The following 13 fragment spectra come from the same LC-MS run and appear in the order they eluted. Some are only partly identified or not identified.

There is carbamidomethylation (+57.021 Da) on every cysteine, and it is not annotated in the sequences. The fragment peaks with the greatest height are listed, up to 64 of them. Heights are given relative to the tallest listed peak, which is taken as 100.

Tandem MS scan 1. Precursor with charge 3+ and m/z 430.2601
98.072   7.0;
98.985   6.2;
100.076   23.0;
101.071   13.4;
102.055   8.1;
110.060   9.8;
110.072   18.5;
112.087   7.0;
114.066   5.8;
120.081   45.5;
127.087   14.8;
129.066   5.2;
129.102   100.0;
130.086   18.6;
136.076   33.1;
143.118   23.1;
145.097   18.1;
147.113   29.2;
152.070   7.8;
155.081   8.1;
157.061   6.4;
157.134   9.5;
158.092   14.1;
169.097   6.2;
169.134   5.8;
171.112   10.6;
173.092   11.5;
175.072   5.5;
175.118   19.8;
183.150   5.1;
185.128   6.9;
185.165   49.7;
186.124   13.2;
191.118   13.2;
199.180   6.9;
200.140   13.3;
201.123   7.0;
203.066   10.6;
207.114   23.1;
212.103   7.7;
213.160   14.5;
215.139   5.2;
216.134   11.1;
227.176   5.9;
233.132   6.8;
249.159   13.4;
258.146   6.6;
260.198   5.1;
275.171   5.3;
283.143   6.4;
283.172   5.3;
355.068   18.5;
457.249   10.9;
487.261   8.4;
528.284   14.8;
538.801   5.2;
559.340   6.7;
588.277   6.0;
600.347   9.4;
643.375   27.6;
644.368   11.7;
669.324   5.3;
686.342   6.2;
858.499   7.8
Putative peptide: VLAFSKPVATQK
Conf.: leaning
Runners-up: none in contention
Annotation: y1 (147.113); y2 (275.171); y6 (643.375); y8 (858.499); y10²⁺ (538.801); b2 (213.160); y1-H2O (129.102); y1-NH3 (130.086); y2-NH3 (258.146); a2 (185.165); imm Q (101.071); imm F (120.081)

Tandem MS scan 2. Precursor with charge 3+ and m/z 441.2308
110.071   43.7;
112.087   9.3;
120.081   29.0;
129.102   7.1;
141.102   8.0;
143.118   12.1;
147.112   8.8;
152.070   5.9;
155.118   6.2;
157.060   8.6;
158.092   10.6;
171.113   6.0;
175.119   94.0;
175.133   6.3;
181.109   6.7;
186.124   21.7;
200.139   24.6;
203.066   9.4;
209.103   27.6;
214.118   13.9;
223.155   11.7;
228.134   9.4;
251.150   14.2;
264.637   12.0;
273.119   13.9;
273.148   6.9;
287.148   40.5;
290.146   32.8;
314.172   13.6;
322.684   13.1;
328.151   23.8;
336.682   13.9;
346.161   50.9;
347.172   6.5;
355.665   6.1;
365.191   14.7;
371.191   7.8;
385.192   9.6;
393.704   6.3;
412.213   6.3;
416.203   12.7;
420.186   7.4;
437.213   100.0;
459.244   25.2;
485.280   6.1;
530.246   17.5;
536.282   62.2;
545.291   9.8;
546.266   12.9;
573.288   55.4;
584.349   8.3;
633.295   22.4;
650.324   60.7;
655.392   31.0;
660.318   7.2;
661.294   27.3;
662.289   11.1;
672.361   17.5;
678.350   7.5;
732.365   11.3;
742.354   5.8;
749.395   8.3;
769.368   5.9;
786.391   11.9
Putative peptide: K(+42.01)VSSDLNFVDR
Conf.: doubtful
Runners-up: (+42.01)-KVSSDLNFVDR (doubtful)
Positional isomers that this scan does not fully resolve.
Annotation (best match): y1 (175.119); y2 (290.146); y4 (536.282); y5 (650.324); b6 (672.361); b6²⁺ (336.682); b7²⁺ (393.704); y1-NH3 (158.092); y2-NH3 (273.119); y5-NH3 (633.295); b7-NH3 (769.368); b7-NH3²⁺ (385.192); a1 (143.118); imm R-NH3 (112.087); imm F (120.081)

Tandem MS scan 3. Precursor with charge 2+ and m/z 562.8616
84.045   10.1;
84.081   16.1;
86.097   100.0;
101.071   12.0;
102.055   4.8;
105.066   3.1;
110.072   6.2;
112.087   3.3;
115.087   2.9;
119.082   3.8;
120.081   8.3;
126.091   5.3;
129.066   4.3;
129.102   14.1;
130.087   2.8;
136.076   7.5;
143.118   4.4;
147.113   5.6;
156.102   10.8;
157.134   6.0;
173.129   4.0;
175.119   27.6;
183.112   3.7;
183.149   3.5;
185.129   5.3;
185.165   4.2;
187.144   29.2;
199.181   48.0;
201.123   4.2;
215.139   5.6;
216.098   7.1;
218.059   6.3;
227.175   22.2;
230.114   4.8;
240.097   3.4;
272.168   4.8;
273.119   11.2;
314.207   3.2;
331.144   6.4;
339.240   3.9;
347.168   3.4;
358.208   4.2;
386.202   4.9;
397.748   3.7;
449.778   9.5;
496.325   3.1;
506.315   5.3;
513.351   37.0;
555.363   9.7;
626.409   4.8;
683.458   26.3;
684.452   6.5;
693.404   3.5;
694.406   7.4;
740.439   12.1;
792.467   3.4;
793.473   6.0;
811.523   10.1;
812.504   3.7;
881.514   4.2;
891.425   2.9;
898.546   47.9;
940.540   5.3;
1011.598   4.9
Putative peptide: LLSQGIPIKR
Conf.: fairly confident
Runners-up: none in contention
Mass error: +0.8 ppm
Explained intensity: 62%
Annotation: y1 (175.119); y4 (513.351); y6 (683.458); y8 (898.546); y8²⁺ (449.778); y9²⁺ (506.315); b2 (227.175); b3 (314.207); y4-NH3 (496.325); y7-NH3²⁺ (397.748); y8-NH3 (881.514); a2 (199.181); int LS-CO (173.129); int LS-H2O (183.112); int LS (201.123); int SQ (216.098); int SQG (273.119); int PIK (339.240); int LSQG (386.202); imm Q-NH3 (84.045); imm K-NH3 (84.081); imm L/I (86.097); imm Q (101.071); imm R-NH3 (112.087)

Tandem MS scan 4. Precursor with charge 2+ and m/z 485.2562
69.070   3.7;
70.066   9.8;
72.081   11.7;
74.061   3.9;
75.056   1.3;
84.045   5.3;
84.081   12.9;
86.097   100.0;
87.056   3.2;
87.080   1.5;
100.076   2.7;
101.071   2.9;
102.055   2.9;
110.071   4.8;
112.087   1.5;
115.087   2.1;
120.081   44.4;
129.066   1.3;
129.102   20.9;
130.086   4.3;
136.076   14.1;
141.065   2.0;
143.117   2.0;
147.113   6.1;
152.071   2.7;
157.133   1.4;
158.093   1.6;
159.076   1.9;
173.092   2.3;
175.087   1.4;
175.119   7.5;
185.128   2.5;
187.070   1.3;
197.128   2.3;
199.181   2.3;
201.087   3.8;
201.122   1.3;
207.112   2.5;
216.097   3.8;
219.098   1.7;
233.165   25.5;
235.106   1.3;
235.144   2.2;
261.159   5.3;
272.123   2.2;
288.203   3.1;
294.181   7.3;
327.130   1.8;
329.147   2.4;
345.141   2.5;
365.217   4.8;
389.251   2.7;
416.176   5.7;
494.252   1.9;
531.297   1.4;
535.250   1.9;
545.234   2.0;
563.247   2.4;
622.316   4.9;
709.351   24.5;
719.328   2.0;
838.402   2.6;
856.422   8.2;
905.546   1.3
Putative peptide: IFSGAEAFK
Conf.: confident
Runners-up: none in contention
Mass error: +1.1 ppm
Explained intensity: 72%
Annotation: y1 (147.113); y2 (294.181); y3 (365.217); y6 (622.316); y7 (709.351); y8 (856.422); b2 (261.159); y1-H2O (129.102); y1-NH3 (130.086); y8-H2O (838.402); a2 (233.165); int GA-CO (101.071); int GA (129.066); int AE-CO (173.092); int AE (201.087); int FS-CO (207.112); int SGA (216.097); int FS (235.106); int AEA (272.123); int GAEA (329.147); int SGAE (345.141); imm E-H2O (84.045); imm K-NH3 (84.081); imm L/I (86.097); imm E (102.055); imm F (120.081)

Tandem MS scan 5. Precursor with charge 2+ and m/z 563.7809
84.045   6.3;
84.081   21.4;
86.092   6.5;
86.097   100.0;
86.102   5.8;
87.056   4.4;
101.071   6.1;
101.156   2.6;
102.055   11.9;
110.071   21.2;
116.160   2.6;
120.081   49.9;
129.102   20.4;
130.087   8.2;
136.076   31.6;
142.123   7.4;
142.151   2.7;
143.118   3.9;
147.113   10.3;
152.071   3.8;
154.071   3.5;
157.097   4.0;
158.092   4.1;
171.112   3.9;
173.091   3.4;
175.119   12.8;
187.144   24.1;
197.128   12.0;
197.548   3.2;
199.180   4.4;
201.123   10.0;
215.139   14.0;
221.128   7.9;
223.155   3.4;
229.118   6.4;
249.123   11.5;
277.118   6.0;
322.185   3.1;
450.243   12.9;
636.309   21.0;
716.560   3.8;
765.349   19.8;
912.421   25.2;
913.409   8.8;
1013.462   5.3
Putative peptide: LTFEADFQR
Conf.: fairly confident
Runners-up: none in contention
Mass error: +1.6 ppm
Explained intensity: 62%
Annotation: y1 (175.119); y3 (450.243); y5 (636.309); y6 (765.349); y7 (912.421); y8 (1013.462); b2 (215.139); y1-NH3 (158.092); b2-H2O (197.128); a2 (187.144); int TF-CO (221.128); int TF (249.123); int FE (277.118); imm E-H2O (84.045); imm L/I (86.097); imm Q (101.071); imm E (102.055); imm F (120.081)

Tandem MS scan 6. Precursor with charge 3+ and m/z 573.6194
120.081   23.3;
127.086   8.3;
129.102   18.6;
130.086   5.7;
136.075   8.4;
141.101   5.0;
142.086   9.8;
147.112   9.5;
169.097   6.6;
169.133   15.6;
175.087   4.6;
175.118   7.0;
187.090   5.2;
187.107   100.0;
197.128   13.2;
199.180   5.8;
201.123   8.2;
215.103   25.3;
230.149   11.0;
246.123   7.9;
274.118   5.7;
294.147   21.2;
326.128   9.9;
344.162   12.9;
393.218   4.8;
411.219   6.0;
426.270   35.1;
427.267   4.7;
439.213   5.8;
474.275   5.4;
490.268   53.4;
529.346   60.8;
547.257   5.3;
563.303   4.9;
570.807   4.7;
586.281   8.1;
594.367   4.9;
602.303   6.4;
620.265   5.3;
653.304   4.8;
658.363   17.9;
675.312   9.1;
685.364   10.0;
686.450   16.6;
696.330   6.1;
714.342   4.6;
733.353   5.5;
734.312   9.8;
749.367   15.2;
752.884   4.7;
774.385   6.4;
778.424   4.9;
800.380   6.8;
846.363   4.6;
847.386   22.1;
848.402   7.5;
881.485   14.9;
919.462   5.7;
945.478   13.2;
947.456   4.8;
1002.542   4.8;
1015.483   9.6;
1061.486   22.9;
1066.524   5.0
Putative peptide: DVIGMHFFNPAPVM(+15.99)K
Conf.: confident
Runners-up: none in contention
Mass error: +2.5 ppm
Explained intensity: 58%
Annotation: y1 (147.112); y2 (294.147); y3 (393.218); y4 (490.268); y6 (658.363); y8 (919.462); y9 (1066.524); y10²⁺ (602.303); y12²⁺ (696.330); y13²⁺ (752.884); b2 (215.103); b6 (653.304); b7 (800.380); b8 (947.456); b9 (1061.486); y1-H2O (129.102); y1-NH3 (130.086); y2-CH4SO (230.149); y4-CH4SO (426.270); y9-CH4SO (1002.542); a2 (187.107); int PA-CO (141.101); int PA (169.097); int PV-CO (169.133); int PV (197.128); int GMH (326.128); int PVM(+15.99) (344.162); int IGMH (439.213); imm F (120.081)

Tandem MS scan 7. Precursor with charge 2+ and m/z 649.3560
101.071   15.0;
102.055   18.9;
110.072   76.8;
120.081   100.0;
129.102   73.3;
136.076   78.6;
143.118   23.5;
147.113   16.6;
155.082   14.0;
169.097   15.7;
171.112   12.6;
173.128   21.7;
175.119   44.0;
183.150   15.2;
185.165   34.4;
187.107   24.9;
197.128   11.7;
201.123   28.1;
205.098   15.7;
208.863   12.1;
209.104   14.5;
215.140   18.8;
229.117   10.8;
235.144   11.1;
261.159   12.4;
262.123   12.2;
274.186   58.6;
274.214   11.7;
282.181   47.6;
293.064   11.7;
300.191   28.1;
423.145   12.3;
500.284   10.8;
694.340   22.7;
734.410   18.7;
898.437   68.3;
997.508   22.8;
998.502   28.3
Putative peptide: no confident match

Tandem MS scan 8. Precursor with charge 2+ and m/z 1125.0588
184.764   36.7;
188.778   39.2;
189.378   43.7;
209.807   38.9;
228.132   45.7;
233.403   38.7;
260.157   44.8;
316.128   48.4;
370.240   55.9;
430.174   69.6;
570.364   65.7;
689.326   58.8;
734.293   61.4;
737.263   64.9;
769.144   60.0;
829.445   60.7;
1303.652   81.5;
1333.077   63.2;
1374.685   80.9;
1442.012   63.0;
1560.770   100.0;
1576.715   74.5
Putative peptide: KGLASLCVGGGM(+15.99)GVASVWENLQ
Conf.: fairly confident
Runners-up: none in contention
Mass error: +2.2 ppm
Explained intensity: 50%
Annotation: y2 (260.157); y5 (689.326); b4 (370.240); b6 (570.364); b8 (829.445); b14 (1303.652); b15 (1374.685); b17 (1560.770); int NL (228.132); int WE (316.128)

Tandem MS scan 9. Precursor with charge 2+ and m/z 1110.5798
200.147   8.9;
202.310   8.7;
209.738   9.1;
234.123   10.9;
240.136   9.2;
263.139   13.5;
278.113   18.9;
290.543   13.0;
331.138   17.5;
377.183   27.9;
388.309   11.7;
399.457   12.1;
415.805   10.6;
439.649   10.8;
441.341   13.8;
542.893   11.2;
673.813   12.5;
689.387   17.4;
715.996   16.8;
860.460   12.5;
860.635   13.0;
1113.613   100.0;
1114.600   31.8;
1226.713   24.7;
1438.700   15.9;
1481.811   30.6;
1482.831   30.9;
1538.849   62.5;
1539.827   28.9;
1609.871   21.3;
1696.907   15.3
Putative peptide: VYNFSAGPSALPVEVLETAQK
Conf.: fairly confident
Runners-up: none in contention
Mass error: -1.1 ppm
Explained intensity: 52%
Annotation: y6 (689.387); y10 (1113.613); y11 (1226.713); y14 (1481.811); y15 (1538.849); y16 (1609.871); y17 (1696.907); b2 (263.139); b3 (377.183); int YN (278.113)

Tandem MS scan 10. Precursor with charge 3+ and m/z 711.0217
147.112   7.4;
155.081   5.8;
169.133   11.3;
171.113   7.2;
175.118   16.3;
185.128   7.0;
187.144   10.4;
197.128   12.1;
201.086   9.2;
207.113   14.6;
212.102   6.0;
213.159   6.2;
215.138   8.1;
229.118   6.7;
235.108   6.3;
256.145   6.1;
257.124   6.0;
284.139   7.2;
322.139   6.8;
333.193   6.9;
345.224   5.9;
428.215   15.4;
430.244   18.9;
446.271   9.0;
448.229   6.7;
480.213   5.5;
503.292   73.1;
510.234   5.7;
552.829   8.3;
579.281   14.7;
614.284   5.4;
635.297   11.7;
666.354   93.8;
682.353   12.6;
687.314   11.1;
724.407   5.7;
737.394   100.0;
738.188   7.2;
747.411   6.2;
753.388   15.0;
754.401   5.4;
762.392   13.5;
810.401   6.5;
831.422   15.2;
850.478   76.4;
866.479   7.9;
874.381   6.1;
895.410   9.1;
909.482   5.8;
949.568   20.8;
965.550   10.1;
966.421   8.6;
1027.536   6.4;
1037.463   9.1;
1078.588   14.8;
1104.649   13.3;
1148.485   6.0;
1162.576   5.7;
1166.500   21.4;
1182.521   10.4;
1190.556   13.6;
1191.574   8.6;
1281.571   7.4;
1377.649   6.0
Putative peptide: YASSAVM(+15.99)QGAAEVIAYGTAVR
Conf.: confident
Runners-up: none in contention
Mass error: +0.8 ppm
Explained intensity: 54%
Annotation: y1 (175.118); y3 (345.224); y4 (446.271); y5 (503.292); y6 (666.354); y7 (737.394); y8 (850.478); y10 (1078.588); b2 (235.108); b3 (322.139); b5 (480.213); b6 (579.281); b13 (1281.571); a2 (207.113); int AV (171.113); int IA (185.128); int AE (201.086); int VI (213.159); int EV (229.118); int QGA (257.124)

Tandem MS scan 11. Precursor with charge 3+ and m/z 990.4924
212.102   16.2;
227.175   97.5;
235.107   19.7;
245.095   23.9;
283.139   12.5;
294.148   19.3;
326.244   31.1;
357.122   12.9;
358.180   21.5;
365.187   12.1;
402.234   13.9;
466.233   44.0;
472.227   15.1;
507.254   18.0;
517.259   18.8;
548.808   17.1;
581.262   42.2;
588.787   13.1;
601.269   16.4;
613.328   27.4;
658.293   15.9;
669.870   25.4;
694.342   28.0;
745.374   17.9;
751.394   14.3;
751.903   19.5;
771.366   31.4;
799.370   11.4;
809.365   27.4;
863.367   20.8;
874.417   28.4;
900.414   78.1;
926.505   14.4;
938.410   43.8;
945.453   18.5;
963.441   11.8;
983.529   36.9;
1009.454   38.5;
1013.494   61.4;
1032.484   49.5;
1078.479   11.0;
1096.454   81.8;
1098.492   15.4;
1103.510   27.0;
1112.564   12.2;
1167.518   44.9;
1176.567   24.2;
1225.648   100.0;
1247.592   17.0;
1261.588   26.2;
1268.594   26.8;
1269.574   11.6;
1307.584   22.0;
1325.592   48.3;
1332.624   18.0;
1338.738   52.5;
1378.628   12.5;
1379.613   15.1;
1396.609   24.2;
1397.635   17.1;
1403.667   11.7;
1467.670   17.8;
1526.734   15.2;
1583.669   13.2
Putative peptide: no reliable match

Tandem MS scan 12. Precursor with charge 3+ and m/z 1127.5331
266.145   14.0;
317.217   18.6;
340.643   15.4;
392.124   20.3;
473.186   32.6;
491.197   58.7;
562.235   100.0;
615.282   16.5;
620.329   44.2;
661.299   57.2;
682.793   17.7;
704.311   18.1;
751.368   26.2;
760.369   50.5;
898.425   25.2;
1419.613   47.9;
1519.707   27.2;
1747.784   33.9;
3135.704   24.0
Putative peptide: unassigned

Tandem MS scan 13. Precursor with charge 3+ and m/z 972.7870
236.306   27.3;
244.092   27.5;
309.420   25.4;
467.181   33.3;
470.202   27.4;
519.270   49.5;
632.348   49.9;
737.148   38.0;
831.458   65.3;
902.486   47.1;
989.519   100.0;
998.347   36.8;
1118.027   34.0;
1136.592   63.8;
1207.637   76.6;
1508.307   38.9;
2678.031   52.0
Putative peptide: TGLSM(+15.99)DDM(+15.99)DLIELNEAFSAQALACIR
Conf.: fairly confident
Runners-up: none in contention
Mass error: +1.4 ppm
Explained intensity: 65%
Annotation: y4 (519.270); y5 (632.348); y7 (831.458); y8 (902.486); y9 (989.519); y10 (1136.592); y11 (1207.637); b9 (998.347); int NE (244.092)

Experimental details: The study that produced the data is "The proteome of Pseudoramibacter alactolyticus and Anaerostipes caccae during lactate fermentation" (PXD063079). Organisms in this study: Anaerostipes caccae and Pseudoramibacter alactolyticus. Mid-exponential cell pellets lysed by bead beating in deoxycholate/B-PER, TCA precipitation, reduction/alkylation, trypsin digestion, C18 tip cleanup; label-free nanoLC-MS/MS on Q Exactive, C18, positive mode, Top10 DDA. Conditions of this sample: material: cells; time: mid-exponential phase. The digesting enzyme was trypsin. Fragmentation by HCD; spectra measured on Q Exactive.